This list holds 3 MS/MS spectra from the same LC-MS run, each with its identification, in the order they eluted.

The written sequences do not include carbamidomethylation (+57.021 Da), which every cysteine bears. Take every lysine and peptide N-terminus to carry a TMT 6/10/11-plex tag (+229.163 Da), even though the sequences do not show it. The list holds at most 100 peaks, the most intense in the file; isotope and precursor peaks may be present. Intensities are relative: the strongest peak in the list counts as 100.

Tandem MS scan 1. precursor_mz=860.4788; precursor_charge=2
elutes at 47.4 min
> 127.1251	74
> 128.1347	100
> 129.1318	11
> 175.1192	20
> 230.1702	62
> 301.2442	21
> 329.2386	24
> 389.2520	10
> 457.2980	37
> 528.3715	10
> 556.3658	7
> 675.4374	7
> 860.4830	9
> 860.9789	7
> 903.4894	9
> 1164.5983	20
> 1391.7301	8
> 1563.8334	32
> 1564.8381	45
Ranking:
- VQVFNGVGTAELTR (90%)
Fragment matches:
reporter 128.1347
reporter 127.1251
tag ion 230.1702
b2 457.2980
b1 329.2386
a1 301.2442
y11 1164.5983
y1 175.1192
reporter 129.1318
a3 528.3715
y3 389.2520
y9 903.4894
precursor++ 860.4830
y13 1391.7301
precursor++ iso1 860.9789
b3 556.3658

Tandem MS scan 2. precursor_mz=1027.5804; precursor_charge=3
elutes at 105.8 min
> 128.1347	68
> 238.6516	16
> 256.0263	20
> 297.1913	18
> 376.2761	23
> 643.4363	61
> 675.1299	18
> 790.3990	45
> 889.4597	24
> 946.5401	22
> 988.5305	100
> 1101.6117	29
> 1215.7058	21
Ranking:
- QGPYDVVLLPGGLLGAQNLSESPAVK (90%)
Fragment matches:
b7 988.5305
reporter 128.1347
y4 643.4363
b5 790.3990
b8 1101.6117
b6 889.4597
y1 376.2761
y7 946.5401

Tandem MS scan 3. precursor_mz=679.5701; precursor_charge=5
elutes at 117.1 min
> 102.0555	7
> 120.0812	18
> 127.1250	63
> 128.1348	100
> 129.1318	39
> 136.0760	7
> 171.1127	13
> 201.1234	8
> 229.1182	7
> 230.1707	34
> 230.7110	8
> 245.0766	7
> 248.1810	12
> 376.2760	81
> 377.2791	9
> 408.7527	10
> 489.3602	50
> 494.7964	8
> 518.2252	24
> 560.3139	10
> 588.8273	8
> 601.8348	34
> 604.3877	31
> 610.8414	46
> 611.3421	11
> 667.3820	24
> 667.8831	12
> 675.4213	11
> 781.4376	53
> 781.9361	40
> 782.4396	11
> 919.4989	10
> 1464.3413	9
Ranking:
- KNDATMTILDIGLPTGFDIDEADLK (90%)
Fragment matches:
reporter 128.1348
y1 376.2760
reporter 127.1250
b10++ 781.4376
y2 489.3602
b7++ 610.8414
b10++ iso1 781.9361
reporter 129.1318
tag ion 230.1707
b7-H2O++ 601.8348
y3 604.3877
int(PTGFD) 518.2252
b8++ 667.3820
imm(F) 120.0812
int(IG) 171.1127
b8++ iso1 667.8831
b7++ iso1 611.3421
y4 675.4213
b10++ iso2 782.4396
b3++ 408.7527
b6++ 560.3139
y6 919.4989
y1 iso1 377.2791
b5++ 494.7964
int(LD-CO) 201.1234
int(LD) 229.1182
int(DE) 245.0766
imm(E) 102.0555

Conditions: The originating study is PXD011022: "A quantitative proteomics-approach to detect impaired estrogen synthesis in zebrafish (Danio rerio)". The biological source of the sample is Danio rerio. Conditions of this sample: material: liver; time: 21 days exposure. Proteins were subjected to digestion with trypsin. What were the spectra measured on? Q Exactive.